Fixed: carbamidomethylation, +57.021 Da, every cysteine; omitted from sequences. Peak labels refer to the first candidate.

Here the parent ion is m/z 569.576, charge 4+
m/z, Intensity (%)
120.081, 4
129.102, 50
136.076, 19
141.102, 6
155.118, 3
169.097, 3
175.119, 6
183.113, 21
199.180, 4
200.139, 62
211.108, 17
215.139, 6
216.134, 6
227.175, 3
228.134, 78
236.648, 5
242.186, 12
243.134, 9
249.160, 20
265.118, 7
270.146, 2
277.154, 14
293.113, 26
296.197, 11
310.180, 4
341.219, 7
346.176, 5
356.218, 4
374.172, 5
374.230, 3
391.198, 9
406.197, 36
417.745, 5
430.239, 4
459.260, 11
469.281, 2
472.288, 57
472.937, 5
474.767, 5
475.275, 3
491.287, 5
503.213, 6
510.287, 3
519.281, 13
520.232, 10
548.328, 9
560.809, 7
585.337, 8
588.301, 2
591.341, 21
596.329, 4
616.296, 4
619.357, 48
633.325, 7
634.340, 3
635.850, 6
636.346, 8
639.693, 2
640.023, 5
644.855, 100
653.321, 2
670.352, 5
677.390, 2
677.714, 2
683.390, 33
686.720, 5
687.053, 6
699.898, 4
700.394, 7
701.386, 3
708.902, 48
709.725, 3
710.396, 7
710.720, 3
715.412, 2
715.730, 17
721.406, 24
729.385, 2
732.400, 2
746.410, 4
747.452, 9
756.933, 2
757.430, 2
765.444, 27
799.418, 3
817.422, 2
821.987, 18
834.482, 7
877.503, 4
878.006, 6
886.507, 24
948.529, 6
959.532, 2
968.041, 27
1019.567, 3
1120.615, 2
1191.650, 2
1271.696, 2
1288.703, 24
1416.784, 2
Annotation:
| m/z | ion |
|---|---|
| 175.119 | y1 +R |
| 472.288 | y4 +PVT |
| 236.648 | y4++ |
| 619.357 | y5 +F |
| 310.180 | y5++ |
| 747.452 | y6 +K |
| 374.230 | y6++ |
| 834.482 | y7 +S |
| 417.745 | y7++ |
| 948.529 | y8 +N |
| 474.767 | y8++ |
| 1019.567 | y9 +A |
| 510.287 | y9++ |
| 1120.615 | y10 +T |
| 560.809 | y10++ |
| 1191.650 | y11 +A |
| 596.329 | y11++ |
| 1288.703 | y12 +P |
| 644.855 | y12++ |
| 430.239 | y12+++ |
| 1416.784 | y13 +K |
| 708.902 | y13++ |
| 472.937 | y13+++ |
| 765.444 | y14++ +I |
| 821.987 | y15++ +I |
| 548.328 | y15+++ |
| 886.507 | y16++ +E |
| 591.341 | y16+++ |
| 968.041 | y17++ +Y |
| 683.390 | y18+++ +I |
| 228.134 | b2 +IN |
| 341.219 | b3 +I |
| 633.325 | b5 +YE |
| 746.410 | b6 +I |
| 721.406 | b13++ |
| 635.850 | y12-H2O++ |
| 636.346 | y12-NH3++ |
| 699.898 | y13-H2O++ |
| 700.394 | y13-NH3++ |
| 756.933 | y14-NH3++ |
| 877.503 | y16-H2O++ |
| 959.532 | y17-NH3++ |
| 211.108 | b2-NH3 |
| 616.296 | b5-NH3 |
| 729.385 | b6-NH3 |
| 200.139 | a2 |
| 141.102 | internal PA-CO |
| 169.097 | internal PA |
| 199.180 | internal II-CO |
| 215.139 | internal EI-CO |
| 216.134 | internal SK |
| 227.175 | internal II |
| 242.186 | internal IK |
| 243.134 | internal EI |
| 249.160 | internal IY-CO |
| 265.118 | internal YE-CO |
| 270.146 | internal PAT |
| 277.154 | internal IY |
| 293.113 | internal YE |
| 356.218 | internal EII |
| 391.198 | internal NIY |
| 406.197 | internal IYE |
| 519.281 | internal IYEI |
| 120.081 | imm. F |
| 136.076 | imm. Y |
| 757.430 | y14-NH3++ 13C |
| 878.006 | y16-H2O++ 13C |
Proposed peptide: INIYEIIKPATANSKFPVTR
Estimated confidence: 0.99
Mods: none | Monoisotopic mass: 2274.2736 Da | Matched intensity: 81% | Cleavages seen: 16 of 19 | Observed mass: 2274.275 Da | Order not fixed by the main ion series: I1-N2, P17-T19

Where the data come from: Experimental condition: run type: standard. Fragmentation used: HCD. No biological sample was used; the peptides were synthesised.